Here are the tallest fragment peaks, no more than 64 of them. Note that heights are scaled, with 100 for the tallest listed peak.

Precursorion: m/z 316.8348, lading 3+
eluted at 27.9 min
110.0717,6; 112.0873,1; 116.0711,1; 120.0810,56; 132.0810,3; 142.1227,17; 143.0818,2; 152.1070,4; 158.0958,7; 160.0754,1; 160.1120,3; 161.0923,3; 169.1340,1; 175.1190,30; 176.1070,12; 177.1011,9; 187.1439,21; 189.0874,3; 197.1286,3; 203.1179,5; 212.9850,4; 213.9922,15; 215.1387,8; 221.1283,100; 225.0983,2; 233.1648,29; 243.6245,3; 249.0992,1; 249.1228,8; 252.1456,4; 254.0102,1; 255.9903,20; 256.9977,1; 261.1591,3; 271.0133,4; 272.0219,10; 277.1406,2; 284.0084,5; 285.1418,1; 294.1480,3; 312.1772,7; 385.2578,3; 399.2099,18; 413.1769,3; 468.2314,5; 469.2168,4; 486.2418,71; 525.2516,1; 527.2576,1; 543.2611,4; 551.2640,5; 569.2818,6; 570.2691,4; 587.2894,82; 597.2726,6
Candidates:
1. TFITSSHR: 99%
Modified residues: none
Formula: C41H65N13O13
Calculated mass: 947.4825 Da
Intensity explained: 75%
Protein match: Zinc finger protein 562 (ZNF562, Q6V9R5)
Protein positions: 408-415
Organism: Homo sapiens
Observed mass: 947.483 Da
Order taken from the database: T1-F2
Labelled peaks:
mz,ion
110.0717,imm H
112.0873,imm R-NH3
120.0810,imm F
161.0923,internal TS-CO
175.1190,y1
187.1439,internal IT-CO
189.0874,internal TS
197.1286,internal IT-H2O
215.1387,internal IT
221.1283,a2
225.0983,internal SH
233.1648,internal FI-CO
243.6245,y4++
249.1228,b2
261.1591,internal FI
285.1418,y5-H2O++
294.1480,y5++
312.1772,y2
399.2099,y3
413.1769,internal TSSH
468.2314,y4-H2O
469.2168,y4-NH3
486.2418,y4
569.2818,y5-H2O
587.2894,y5

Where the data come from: Material from Homo sapiens was analysed. Digest: trypsin. The data were collected using HCD fragmentation.